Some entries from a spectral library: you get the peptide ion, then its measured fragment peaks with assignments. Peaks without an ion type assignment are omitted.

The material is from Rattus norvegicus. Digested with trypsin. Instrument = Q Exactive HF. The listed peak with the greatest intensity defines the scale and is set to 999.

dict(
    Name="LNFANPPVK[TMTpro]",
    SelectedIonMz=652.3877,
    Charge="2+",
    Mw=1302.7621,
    Mz=np.array([858.536, 744.494, 726.483, 647.441, 550.388, 543.257, 451.320, 446.240, 375.202, 333.156, 305.214, 262.119, 234.124, 228.134, 219.113, 211.108, 200.139, 197.128, 191.118, 186.087, 169.133, 120.081]),
    ab=np.array([51, 999, 23, 572, 95, 19, 385, 21, 114, 77, 92, 56, 38, 290, 41, 29, 21, 23, 24, 27, 38, 141]),
    ion=["y5", "y4", "y4-H2O", "y3", "y2", "b5-NH3", "y1", "b4", "b3", "int NFA", "tag ion", "int NF", "int NF-CO", "b2", "int FA", "b2-NH3", "a2", "int PV", "int FA-CO", "int AN", "int PV-CO", "imm. F"]
)
Probability: 99%